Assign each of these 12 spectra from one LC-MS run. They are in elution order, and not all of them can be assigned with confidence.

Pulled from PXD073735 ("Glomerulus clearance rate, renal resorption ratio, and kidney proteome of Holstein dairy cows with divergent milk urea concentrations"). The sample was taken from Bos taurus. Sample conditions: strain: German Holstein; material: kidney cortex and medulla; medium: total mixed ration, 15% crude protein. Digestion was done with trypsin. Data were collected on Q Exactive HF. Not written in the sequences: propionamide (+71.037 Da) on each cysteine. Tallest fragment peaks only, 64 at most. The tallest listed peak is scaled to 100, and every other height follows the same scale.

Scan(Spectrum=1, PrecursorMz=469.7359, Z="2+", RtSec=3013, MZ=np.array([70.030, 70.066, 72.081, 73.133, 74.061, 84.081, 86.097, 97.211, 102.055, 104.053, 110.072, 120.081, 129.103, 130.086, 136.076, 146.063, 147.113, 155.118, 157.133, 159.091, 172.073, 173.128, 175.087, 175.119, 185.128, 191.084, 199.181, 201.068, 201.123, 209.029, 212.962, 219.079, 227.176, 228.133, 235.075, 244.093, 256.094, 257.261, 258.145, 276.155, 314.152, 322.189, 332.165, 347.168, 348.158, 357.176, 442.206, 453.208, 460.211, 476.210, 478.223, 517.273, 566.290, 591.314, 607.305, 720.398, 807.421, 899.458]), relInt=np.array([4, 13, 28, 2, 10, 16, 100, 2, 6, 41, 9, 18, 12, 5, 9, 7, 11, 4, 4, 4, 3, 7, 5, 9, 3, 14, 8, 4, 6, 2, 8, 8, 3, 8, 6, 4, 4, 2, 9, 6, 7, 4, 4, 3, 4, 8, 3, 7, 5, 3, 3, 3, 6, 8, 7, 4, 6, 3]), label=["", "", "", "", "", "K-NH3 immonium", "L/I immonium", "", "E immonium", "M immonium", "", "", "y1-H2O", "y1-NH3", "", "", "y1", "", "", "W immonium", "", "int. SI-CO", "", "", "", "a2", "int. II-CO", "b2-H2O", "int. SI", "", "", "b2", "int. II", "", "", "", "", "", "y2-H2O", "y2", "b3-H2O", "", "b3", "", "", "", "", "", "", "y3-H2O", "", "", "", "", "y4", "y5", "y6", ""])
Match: MSIIW[Dioxidation]EK, strong
Calculated monoisotopic mass: 937.4579 Da; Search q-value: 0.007

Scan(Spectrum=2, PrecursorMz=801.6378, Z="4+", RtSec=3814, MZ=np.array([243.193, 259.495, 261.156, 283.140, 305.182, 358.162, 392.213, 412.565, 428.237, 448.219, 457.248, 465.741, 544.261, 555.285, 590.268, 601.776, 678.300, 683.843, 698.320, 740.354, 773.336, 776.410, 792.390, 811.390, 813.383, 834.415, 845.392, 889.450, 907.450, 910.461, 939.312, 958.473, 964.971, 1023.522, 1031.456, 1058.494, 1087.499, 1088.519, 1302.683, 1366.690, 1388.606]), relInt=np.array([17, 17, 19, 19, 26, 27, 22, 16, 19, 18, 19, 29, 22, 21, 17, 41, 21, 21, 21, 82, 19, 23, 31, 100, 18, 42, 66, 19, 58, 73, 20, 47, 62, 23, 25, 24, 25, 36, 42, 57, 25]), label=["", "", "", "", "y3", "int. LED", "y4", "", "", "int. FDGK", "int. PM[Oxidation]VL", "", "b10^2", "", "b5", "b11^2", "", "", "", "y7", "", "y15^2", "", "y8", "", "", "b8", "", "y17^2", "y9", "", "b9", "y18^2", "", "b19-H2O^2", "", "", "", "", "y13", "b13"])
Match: FGTFHSPALEDADFDGKPM[Oxidation]VLVAGQYSTGK at M+2, strong
Calculated monoisotopic mass: 3200.5125 Da; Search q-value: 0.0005

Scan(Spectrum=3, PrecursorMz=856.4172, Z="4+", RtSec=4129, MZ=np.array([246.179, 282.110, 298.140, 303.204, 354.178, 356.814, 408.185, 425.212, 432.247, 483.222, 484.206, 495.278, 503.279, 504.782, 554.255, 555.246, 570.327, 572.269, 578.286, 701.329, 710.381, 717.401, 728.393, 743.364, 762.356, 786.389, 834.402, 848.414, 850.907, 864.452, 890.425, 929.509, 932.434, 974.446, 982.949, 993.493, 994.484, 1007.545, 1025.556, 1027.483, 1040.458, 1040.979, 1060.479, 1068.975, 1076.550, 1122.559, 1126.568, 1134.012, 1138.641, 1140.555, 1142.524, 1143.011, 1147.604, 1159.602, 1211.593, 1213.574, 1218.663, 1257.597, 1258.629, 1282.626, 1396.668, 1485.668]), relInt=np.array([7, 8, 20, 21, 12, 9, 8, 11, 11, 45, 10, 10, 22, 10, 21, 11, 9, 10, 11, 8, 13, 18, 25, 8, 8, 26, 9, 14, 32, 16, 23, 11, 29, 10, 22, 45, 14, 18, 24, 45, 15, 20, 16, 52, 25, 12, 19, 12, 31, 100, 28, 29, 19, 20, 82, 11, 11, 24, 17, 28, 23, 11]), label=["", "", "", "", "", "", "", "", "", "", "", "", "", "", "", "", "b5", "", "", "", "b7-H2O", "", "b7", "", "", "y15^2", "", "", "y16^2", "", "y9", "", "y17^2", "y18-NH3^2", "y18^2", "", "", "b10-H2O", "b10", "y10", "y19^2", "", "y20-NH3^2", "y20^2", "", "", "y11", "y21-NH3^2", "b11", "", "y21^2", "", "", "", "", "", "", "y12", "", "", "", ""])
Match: KELQAGTPLSLFGDTYESQVMVHGQGSSEGLR at M+1, strong
Calculated monoisotopic mass: 3420.6620 Da; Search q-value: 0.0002

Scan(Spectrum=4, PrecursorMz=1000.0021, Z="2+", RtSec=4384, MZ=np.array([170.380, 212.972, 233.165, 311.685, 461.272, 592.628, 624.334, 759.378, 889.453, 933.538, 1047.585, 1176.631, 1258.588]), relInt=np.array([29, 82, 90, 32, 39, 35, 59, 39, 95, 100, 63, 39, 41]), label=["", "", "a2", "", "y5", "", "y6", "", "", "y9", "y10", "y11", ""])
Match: LFQDGDFENPVLYSGAVK, strong
Calculated monoisotopic mass: 1997.9735 Da; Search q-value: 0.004

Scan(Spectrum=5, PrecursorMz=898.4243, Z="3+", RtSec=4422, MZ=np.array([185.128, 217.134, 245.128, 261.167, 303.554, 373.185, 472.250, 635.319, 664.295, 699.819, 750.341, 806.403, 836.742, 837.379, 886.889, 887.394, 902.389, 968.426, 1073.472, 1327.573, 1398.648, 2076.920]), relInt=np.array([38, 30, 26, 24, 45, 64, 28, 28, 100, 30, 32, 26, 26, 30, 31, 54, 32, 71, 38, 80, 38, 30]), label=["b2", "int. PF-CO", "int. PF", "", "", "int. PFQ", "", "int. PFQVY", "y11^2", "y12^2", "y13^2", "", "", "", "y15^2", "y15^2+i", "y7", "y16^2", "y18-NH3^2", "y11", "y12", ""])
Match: IATPFQVYSWTAPQAEHAMDCVR at M+1, strong; alternatively IATPFQ[Deamidated]VYSWTAPQAEHAMDCVR, very weak
The extra dalton could be deamidation or an isotope peak.
Calculated monoisotopic mass: 2691.2574 Da; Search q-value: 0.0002

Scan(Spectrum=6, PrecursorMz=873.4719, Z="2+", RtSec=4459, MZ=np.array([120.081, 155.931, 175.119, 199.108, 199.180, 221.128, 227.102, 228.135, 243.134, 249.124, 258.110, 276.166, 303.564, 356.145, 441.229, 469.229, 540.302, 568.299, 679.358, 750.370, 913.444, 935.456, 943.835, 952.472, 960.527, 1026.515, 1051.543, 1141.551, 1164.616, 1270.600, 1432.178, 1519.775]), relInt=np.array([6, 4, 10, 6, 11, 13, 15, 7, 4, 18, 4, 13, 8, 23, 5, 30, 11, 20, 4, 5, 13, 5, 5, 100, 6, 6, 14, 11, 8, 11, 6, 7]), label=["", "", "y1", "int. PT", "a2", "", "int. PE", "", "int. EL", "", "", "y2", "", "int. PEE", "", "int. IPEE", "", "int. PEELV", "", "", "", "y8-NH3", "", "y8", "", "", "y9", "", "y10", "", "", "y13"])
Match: LIPEELVPTYSLDTR, strong
Calculated monoisotopic mass: 1744.9247 Da; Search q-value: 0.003

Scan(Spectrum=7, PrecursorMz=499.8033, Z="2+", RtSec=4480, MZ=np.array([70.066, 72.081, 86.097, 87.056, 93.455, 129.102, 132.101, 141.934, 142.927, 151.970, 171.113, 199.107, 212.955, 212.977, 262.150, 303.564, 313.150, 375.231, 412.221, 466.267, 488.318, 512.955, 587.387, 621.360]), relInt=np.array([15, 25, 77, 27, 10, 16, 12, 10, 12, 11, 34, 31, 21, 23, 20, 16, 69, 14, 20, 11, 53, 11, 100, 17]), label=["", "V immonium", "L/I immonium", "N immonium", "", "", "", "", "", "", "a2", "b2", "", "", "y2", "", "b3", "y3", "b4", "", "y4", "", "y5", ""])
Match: [Formyl]-GLNVVLISR, strong
Calculated monoisotopic mass: 997.5920 Da; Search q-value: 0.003

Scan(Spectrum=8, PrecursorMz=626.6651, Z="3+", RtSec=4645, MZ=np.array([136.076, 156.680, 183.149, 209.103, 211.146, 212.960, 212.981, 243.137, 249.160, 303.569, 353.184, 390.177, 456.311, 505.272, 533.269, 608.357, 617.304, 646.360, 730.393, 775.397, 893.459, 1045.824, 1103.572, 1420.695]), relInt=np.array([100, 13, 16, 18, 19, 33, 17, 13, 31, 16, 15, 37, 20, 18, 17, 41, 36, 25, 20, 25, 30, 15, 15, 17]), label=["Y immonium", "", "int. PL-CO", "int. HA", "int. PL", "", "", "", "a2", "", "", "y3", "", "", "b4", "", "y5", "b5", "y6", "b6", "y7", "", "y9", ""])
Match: LYQQLEPLYLNLHAY, very strong
Calculated monoisotopic mass: 1876.9723 Da; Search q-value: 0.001

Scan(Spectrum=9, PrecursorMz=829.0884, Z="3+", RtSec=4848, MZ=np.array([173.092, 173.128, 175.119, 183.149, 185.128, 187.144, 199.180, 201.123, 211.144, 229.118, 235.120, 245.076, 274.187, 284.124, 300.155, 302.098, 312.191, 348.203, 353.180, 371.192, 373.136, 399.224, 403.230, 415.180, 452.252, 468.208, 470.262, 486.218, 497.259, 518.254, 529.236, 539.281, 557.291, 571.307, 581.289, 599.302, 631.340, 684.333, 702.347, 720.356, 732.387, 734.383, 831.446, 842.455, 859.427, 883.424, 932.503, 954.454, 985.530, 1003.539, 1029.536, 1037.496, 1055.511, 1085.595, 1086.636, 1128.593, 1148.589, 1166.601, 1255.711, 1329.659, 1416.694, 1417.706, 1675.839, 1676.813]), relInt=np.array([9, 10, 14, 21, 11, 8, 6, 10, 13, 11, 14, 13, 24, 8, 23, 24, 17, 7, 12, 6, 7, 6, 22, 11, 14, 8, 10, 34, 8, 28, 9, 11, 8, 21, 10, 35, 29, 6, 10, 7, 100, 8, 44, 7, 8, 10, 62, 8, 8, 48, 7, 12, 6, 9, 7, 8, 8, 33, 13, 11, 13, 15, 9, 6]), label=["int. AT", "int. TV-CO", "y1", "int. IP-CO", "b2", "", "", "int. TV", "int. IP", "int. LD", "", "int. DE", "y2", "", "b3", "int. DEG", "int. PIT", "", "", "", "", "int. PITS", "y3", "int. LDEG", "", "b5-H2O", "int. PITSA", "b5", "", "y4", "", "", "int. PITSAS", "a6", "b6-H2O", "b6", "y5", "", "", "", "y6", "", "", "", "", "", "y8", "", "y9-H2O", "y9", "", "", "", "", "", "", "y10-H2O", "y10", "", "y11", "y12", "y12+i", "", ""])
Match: ALDEGIPITSASYYATVTLDEVR at M+1, very strong
Calculated monoisotopic mass: 2483.2431 Da; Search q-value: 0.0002

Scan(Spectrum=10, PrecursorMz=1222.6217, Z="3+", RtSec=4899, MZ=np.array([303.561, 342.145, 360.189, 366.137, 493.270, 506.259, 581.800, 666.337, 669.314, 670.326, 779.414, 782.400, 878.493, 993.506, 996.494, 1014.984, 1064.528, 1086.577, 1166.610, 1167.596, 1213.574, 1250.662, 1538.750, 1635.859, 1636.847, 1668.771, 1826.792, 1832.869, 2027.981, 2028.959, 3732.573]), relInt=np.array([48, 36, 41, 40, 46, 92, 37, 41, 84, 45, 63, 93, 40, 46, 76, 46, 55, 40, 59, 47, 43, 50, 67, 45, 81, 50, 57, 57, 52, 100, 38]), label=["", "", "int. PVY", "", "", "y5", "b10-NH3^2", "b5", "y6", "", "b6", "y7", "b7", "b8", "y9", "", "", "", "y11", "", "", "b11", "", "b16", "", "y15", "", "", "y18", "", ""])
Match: HQCLLLVDSVASLGGAPVYMDQQGIDVLYSGSQK at M+3, moderate; alternatively HQCLLLVDSVASLGGAPVYMDQQ[Deamidated]GIDVLYSGSQK at M+2, very weak; alternatively HQCLLLVDSVASLGGAPVYMDQ[Deamidated]QGIDVLYSGSQK at M+2, very weak
The extra dalton could be deamidation or an isotope peak.

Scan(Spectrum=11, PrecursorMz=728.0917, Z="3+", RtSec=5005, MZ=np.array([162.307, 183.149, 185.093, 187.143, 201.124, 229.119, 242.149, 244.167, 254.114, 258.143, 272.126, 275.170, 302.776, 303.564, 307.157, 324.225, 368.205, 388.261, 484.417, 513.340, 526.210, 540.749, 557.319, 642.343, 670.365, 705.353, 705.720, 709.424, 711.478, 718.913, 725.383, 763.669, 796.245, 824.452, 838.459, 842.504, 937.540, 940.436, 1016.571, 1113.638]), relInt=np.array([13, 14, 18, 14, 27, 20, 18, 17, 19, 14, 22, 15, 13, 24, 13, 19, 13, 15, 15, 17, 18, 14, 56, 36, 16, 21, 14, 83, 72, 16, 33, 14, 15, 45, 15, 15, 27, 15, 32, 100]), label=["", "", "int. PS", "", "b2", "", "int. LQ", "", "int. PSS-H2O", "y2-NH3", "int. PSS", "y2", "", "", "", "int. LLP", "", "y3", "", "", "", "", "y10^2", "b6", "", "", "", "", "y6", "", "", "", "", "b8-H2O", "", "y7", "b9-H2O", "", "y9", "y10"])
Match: VTLQEAVTLLPSSMPLLLQK at M+1, strong
Calculated monoisotopic mass: 2180.2490 Da; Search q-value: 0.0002

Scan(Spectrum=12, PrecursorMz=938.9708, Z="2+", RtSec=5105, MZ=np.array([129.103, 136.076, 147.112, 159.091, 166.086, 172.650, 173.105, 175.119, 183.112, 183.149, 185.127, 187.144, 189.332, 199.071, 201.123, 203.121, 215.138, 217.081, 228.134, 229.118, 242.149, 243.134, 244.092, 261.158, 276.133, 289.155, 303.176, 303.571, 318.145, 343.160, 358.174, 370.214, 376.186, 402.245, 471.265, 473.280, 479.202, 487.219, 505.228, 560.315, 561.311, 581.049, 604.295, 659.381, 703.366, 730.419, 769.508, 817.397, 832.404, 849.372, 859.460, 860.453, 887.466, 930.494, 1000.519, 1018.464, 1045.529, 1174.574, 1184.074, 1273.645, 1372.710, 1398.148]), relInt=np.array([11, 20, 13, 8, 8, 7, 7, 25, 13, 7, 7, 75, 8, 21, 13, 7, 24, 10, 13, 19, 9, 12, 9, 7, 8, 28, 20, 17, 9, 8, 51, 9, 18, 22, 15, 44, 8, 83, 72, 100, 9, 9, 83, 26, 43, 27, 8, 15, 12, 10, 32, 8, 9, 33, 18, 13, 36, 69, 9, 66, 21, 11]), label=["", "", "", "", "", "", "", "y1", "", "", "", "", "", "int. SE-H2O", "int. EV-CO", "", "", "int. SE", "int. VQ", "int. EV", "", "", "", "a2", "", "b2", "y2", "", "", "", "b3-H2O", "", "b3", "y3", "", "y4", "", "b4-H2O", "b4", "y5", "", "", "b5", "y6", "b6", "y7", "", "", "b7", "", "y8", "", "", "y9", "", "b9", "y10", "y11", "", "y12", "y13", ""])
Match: [Formyl]-IFSEVVEDAEAVSAVQR, strong
Calculated monoisotopic mass: 1875.9214 Da; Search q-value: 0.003